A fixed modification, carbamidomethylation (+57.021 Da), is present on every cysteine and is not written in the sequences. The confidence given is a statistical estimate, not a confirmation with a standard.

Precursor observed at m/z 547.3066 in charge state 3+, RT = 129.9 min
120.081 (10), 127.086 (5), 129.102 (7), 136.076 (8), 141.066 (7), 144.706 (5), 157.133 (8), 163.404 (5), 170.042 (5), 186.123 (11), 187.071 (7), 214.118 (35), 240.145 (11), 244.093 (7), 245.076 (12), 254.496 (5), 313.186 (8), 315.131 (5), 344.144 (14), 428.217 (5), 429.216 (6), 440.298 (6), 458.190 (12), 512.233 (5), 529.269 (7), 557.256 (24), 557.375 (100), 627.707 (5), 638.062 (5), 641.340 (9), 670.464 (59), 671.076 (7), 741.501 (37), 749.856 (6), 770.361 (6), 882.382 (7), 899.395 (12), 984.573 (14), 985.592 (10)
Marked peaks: 557.375 -> y5, 670.464 -> y6, 741.501 -> y7, 984.573 -> y10, 214.118 -> b2, 313.186 -> b3, 428.217 -> b4, 557.256 -> b5, 770.361 -> b8, 899.395 -> b9, 882.382 -> b9-NH3, 186.123 -> a2, 187.071 -> int. GE, 244.093 -> int. GGE, 245.076 -> int. DE, 315.131 -> int. GGEA, 344.144 -> int. VDE, 440.298 -> int. LGRL, 458.190 -> int. NVDE
Peptide call: VNVDEVGGEALGRLLV
Assignment confidence: 99%
Modified residues: none | Chemical formula: C71H122N20O24 | Mass error: +2.4 ppm | Bonds covered: 9 of 15 | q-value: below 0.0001 | From protein: Hemoglobin subunit beta (HBB, P68871) | Species: Homo sapiens | Neutral mass: 1638.898 Da | Cleavage: one end was not made by the enzyme | Stretches of unproven order: V1-N2, G12-V16

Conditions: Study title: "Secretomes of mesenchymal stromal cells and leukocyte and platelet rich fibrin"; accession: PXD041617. Sample source (organism): Homo sapiens. Recorded for this sample: material: L-PRF conditioned medium; extract: conditioned medium, 3 kDa ultrafiltration. Enzymatic digestion was performed using trypsin. Fragmentation by HCD; spectra measured on LTQ Orbitrap Elite.